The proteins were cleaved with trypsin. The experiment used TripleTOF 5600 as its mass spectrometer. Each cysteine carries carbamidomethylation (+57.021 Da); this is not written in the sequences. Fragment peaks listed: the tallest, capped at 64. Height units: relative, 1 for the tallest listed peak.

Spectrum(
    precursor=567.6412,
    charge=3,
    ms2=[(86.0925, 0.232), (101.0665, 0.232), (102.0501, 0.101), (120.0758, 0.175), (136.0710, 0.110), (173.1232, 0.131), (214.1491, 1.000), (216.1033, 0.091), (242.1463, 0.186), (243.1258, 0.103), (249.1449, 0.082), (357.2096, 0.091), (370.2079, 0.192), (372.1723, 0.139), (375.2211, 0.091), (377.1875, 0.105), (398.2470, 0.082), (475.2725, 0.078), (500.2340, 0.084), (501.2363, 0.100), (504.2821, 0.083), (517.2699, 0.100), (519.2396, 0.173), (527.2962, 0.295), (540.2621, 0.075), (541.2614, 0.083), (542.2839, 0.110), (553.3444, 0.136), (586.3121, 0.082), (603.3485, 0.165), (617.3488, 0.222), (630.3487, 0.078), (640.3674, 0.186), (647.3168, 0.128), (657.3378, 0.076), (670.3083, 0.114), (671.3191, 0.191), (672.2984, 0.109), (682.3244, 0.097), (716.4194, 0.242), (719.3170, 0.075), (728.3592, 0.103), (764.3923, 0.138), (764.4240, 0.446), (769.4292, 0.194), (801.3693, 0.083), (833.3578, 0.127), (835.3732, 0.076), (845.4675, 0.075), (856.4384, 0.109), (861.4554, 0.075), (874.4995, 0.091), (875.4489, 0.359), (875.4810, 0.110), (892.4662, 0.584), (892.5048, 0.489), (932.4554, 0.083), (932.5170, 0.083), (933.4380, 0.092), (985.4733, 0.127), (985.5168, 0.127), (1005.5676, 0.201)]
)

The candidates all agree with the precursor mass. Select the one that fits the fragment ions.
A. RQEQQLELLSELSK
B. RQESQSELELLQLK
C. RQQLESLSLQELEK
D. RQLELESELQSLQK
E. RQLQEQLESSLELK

It is D, RQLELESELQSLQK. Matched ions (b and y): 0 for A, 2 for B, 0 for C, 10 for D and 1 for E.

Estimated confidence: 99%
Peak labels: 603.3485 [y5]; 716.4194 [y6]; 845.4675 [y7]; 932.5170 [y8]; 398.2470 [b3]; 527.2962 [b4]; 640.3674 [b5]; 769.4292 [b6]; 856.4384 [b7]; 657.3378 [b11^2+]; 586.3121 [y5-NH3]; 764.3923 [y13-NH3^2+]